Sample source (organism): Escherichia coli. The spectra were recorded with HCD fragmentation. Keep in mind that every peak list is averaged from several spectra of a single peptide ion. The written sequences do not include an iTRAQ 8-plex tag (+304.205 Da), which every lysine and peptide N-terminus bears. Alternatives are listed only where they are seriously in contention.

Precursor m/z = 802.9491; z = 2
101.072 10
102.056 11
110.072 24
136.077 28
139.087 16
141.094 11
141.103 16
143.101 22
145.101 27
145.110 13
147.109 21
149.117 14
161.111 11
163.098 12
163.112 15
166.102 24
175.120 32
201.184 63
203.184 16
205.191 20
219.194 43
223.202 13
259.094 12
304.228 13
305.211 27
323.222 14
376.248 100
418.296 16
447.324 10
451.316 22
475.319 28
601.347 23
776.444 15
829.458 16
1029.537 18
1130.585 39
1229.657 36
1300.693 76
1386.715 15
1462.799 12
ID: AVTAEVEAALGNR
Confidence: confident
PTMs: only the fixed ones
Monoisotopic mass: 1603.8836 Da
Order taken from the database: A4-E5, V6-E7, A8-N12
Interpreted peaks:
  175.120 y1
  601.347 y6
  829.458 y8
  1029.537 y10
  1130.585 y11
  1229.657 y12
  376.248 b1
  475.319 b2
  776.444 b5
  447.324 a2
  102.056 imm(E)
  305.211 tag ion